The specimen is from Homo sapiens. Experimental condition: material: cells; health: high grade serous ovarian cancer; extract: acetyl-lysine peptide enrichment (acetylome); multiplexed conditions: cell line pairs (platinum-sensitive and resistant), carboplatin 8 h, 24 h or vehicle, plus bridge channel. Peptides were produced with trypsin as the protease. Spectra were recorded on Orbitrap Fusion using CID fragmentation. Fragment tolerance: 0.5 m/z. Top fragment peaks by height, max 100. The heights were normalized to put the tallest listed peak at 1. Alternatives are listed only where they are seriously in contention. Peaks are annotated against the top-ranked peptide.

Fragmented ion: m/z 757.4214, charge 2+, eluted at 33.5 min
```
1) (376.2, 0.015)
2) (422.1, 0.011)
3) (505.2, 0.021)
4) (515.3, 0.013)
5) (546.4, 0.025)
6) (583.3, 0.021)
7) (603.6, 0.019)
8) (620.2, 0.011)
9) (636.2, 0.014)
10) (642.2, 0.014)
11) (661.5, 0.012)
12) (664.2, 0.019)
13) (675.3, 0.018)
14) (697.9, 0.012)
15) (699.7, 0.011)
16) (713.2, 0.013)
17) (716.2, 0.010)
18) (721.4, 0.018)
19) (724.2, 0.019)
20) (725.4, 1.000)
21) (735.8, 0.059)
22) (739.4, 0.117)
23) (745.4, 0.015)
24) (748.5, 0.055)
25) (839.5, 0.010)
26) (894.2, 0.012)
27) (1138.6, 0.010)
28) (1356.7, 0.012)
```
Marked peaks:
| m/z | ion |
|---|---|
| 546.4 | y3 +GLK[+229.1629] |
| 748.5 | p-H2O++ |
Call: [+229.1629]-M[+15.9949]YK[+42.0106]EEGLK[+229.1629] [high, 90%]
PTMs: a TMT 6/10/11-plex tag on the N-terminus, oxidation on M1, acetylation on K3 and a TMT 6/10/11-plex tag on K8; Precursor error: +1.2 ppm; Matched intensity: 5%; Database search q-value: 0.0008; Protein: Solute carrier family 25 member 3 (SLC25A3, Q00325); Position in protein: 207-214; Measured neutral mass: 1512.828 Da